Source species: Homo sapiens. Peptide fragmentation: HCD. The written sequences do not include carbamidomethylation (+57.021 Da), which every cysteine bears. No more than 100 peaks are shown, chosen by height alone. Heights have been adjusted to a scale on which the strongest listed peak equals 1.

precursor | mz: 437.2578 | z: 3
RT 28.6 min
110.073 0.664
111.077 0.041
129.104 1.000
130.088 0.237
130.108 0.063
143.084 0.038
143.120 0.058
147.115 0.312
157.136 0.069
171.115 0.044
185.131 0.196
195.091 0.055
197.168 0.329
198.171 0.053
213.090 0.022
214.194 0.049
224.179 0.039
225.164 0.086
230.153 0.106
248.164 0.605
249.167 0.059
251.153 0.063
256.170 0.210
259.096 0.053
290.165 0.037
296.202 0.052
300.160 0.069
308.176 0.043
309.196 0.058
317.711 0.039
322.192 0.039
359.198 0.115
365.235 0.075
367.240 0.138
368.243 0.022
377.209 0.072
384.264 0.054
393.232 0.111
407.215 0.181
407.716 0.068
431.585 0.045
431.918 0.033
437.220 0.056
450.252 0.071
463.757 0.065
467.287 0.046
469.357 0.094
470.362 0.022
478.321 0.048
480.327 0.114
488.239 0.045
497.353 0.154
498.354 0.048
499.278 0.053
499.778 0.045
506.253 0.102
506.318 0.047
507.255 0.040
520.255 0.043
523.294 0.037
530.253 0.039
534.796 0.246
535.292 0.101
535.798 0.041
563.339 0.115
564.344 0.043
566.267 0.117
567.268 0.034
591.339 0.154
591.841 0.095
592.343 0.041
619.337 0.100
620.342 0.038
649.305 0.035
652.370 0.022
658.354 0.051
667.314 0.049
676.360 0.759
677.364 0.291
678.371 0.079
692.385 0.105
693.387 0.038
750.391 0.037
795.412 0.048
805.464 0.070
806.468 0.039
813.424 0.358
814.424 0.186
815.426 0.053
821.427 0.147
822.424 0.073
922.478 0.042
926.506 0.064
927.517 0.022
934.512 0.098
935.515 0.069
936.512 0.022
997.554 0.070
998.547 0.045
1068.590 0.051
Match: KIAALHGLEETK [99%]
Modifications: none; Formula: C58H100N16O18; Error: +8.7 ppm; Explained intensity: 81%; Cleavages seen: 11 of 11; Source protein: Kelch-like protein 14 (KLHL14, Q9P2G3); Neutral mass: 1308.752 Da; Order not shown by the fragments: none
Peak assignments:
y(1) +K	147.12
y(2) +T	248.16
y(3) +E	377.21
y(4) +E	506.25
y(5) +L	619.34
y(6) +G	676.36
y(7) +H	813.42
y(7) 2+	407.22
y(8) +L	926.51
y(8) 2+	463.76
y(9) +A	997.55
y(9) 2+	499.28
y(10) +A	1068.59
y(10) 2+	534.80
y(11) 2+ +I	591.34
b(4)	384.26
b(5) +L	497.35
b(6) 2+ +H	317.71
b(9) 2+ +GLE	467.29
y(1)-H2O	129.10
y(1)-NH3	130.09
y(2)-H2O	230.15
y(3)-H2O	359.20
y(4)-H2O	488.24
y(6)-H2O	658.35
y(7)-H2O	795.41
b(2)-H2O	224.18
b(2)-NH3	225.16
b(3)-NH3	296.20
b(4)-NH3	367.24
b(5)-NH3	480.33
b(6)-NH3 2+	309.20
b(10)-NH3 2+	523.29
a(2)	214.19
a(5)	469.36
precursor-NH3 3+	431.59
AA internal	143.08
GL-CO internal	143.12
IA-CO internal	157.14
GL internal	171.12
IA internal	185.13
HG internal	195.09
LH internal	251.15
IAA internal	256.17
EE internal	259.10
GLE internal	300.16
LHG internal	308.18
ALH internal	322.19
AALH internal	393.23
HGLE internal	437.22
imm. H	110.07
imm. H iso1	111.08
y(1)-H2O iso1	130.11
y(2) iso1	249.17
b(4)-NH3 iso1	368.24
y(7) 2+ iso1	407.72
precursor-NH3 3+ iso1	431.92
a(5) iso1	470.36
b(5) iso1	498.35
y(9) 2+ iso1	499.78
y(4) iso1	507.26
y(11) 2+ iso1	591.84
y(11) 2+ iso2	592.34
y(5) iso1	620.34
y(6) iso1	677.36
y(6) iso2	678.37
y(7) iso1	814.42
y(7) iso2	815.43
y(8) iso1	927.52